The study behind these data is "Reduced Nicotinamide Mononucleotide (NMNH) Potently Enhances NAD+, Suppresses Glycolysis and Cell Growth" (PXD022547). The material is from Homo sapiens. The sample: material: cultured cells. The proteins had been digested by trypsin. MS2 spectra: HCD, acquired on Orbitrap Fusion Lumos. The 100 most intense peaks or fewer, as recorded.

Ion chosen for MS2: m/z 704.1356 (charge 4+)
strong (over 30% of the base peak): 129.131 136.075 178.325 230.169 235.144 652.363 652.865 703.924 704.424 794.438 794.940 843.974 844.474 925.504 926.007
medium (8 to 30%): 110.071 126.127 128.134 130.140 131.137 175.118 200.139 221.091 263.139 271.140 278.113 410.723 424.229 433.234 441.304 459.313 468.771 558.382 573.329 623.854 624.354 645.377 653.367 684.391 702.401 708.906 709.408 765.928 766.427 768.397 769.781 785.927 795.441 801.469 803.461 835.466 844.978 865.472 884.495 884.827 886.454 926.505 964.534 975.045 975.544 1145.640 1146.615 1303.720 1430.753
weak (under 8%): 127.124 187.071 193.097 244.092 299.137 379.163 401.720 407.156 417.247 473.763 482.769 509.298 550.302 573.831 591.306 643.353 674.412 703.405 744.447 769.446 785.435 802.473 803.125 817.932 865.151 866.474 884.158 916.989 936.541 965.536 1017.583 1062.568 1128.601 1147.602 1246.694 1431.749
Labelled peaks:
ion	m/z
y1 +R	175.12
y3 +LE	417.25
y7	1017.58
y7^2	509.30
y9 +GA	1145.64
y9^2	573.33
y10 +T	1246.69
y10^2	623.85
y11 +G	1303.72
y11^2	652.36
y12^2 +L	708.91
y13^2 +N	765.93
y14^2 +G	794.44
y15^2 +V	843.97
y16^2 +Y	925.50
y17^2 +V	975.05
y18^3 +K[TMT6plex]	769.45
y19^3 +T	803.13
y21^3 +GE	865.15
y22^3 +G	884.16
b2 +YG	221.09
b3 +G	278.11
b4 +E	407.16
b6 +TK[TMT6plex]	865.47
b6^2	433.23
b7 +V	964.53
b7^2	482.77
y11-H2O^2	643.35
y14-H2O^2	785.44
y14-NH3^2	785.93
y15-NH3^2	835.47
y16-NH3^2	916.99
b6-H2O^2	424.23
b7-H2O^2	473.76
a2	193.10
a4	379.16
a7	936.54
int. GE	187.07
int. VY-CO	235.14
int. GGE	244.09
int. VY	263.14
int. VGN	271.14
int. TK[TMT6plex]-H2O	441.30
int. TK[TMT6plex]	459.31
int. TK[TMT6plex]V	558.38
int. GETK[TMT6plex]	645.38
Y immonium	136.08
whole tag	230.17
reporter	126.13
reporter	127.12
reporter	128.13
reporter	129.13
reporter	130.14
reporter	131.14
y9^2 isotope	573.83
y10^2 isotope	624.35
y11^2 isotope	652.87
y11^2 2nd isotope	653.37
y12^2 isotope	709.41
y13^2 isotope	766.43
y18^3 isotope	769.78
y14^2 isotope	794.94
y14^2 2nd isotope	795.44
y19^3 isotope	803.46
y15^2 isotope	844.47
y15^2 2nd isotope	844.98
b6 isotope	866.47
y22^3 isotope	884.50
y22^3 2nd isotope	884.83
y16^2 isotope	926.01
y16^2 2nd isotope	926.51
b7 isotope	965.54
y17^2 isotope	975.54
Proposed sequence: YGGETK[TMT6plex]VYVGNLGTGAGK[TMT6plex]GELER [almost certain]
Modified residues: a TMT 6/10/11-plex tag on K6 and a TMT 6/10/11-plex tag on K18 | Molecular formula: C118[13C]8H203N31[15N]2O39 | Calculated monoisotopic mass: 2812.5125 Da | Precursor error: +0.3 ppm | Share of listed intensity explained: 80% | From protein: Serine/arginine-rich splicing factor 7 (SRSF7, Q16629) | Location: 7-29 | Observed mass: 2812.513 Da